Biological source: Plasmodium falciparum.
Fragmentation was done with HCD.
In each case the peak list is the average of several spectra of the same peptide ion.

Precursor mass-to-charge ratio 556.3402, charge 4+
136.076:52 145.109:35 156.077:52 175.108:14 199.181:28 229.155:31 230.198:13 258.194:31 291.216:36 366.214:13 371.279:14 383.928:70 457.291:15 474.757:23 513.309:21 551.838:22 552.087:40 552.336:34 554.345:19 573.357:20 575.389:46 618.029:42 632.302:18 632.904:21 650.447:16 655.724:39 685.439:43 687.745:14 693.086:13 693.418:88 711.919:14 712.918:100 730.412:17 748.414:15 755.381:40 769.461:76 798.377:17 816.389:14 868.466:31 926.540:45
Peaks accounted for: 145.11 whole tag, 230.20 a1, 258.19 b1, 291.22 y1, 371.28 b2, 383.93 y6 3+, 513.31 y9 3+, 551.84 precursor-H2O 4+, 552.09 precursor-NH3 4+, 552.34 precursor-NH3 4+ M+1, 554.35 b4-H2O, 575.39 y6 2+, 618.03 y12 3+, 632.90 y7 2+, 650.45 y3, 655.72 y13 3+, 685.44 b5, 712.92 y8 2+, 730.41 b10 2+, 769.46 y9 2+, 926.54 y12 2+
First choice: [iTRAQ4plex]-LISNILC[Carbamidomethyl]DK[iTRAQ4plex]NISK[iTRAQ4plex]K[iTRAQ4plex]
ID confidence: confident, 99%
Mods: an iTRAQ 4-plex tag on the N-terminus, carbamidomethylation on C7, an iTRAQ 4-plex tag on K9, an iTRAQ 4-plex tag on K13 and an iTRAQ 4-plex tag on K14; Calculated mass: 2221.3315 Da; Intensity explained: 60%; Backbone bonds with an ion: 9 of 13